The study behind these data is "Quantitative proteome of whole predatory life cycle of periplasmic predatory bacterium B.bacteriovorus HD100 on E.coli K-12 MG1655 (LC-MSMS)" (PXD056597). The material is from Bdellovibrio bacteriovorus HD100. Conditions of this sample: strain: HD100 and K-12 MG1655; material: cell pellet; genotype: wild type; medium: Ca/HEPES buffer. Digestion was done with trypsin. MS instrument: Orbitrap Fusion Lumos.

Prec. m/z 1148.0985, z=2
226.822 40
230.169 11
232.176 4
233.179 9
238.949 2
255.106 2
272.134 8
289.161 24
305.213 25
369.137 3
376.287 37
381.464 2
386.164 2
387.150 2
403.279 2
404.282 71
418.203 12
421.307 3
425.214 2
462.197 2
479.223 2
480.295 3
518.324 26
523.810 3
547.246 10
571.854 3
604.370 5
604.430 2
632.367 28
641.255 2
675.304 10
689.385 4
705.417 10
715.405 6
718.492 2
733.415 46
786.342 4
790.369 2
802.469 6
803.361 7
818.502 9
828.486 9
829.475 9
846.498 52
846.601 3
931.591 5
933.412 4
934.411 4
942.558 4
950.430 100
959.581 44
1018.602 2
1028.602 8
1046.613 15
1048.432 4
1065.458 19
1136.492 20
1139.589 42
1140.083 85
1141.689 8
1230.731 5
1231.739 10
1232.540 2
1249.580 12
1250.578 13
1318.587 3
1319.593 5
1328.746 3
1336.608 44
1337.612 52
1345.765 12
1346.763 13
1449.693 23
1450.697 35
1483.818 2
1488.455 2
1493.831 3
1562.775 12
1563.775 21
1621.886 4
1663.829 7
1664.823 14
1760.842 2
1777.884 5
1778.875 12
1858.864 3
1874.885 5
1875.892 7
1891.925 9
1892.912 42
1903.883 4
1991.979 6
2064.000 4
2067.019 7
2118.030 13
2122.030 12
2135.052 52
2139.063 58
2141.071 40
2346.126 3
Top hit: (tmtpro)-VNNTLISLADFQQEENR - very high
PTMs: a TMTpro tag on the N-terminus
Chemical formula: C92[13C]7H160N26[15N]2O34
Share of listed intensity explained: 72%
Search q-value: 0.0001
From protein: Uncharacterized protein (Bd2456, Q6MKE2)
Residues: 50-66
Taxon: Bdellovibrio bacteriovorus
Precursor neutral mass: 2294.182 Da
Identified fragments:
272.134	y2-NH3
289.161	y2
305.213	whole tag
369.137	int. QEE-H2O
376.287	a1
386.164	int. QQE
387.150	int. QEE
404.282	b1
418.203	y3
462.197	int. ADFQ
518.324	b2
547.246	y4
604.370	a3
632.367	b3
675.304	y5
705.417	a4
715.405	b4-H2O
733.415	b4
786.342	y6-NH3
803.361	y6
818.502	a5
828.486	b5-H2O
829.475	b5-NH3
846.498	b5
931.591	a6
933.412	y7-NH3
934.411	y7-NH3 iso1
942.558	b6-NH3
950.430	y7
959.581	b6
1028.602	b7-H2O
1046.613	b7
1048.432	y8-NH3
1065.458	y8
1136.492	y9
1139.589	p-NH3++
1140.083	p-NH3++ iso1
1141.689	b8-H2O
1230.731	b9
1232.540	y10-NH3
1249.580	y10
1250.578	y10 iso1
1318.587	y11-H2O
1319.593	y11-NH3
1328.746	b10-NH3
1336.608	y11
1337.612	y11 iso1
1345.765	b10
1346.763	b10 iso1
1449.693	y12
1450.697	y12 iso1
1562.775	y13
1563.775	y13 iso1
1663.829	y14
1760.842	y15-NH3
1874.885	y16-NH3
1875.892	y16-NH3 iso1
1891.925	y16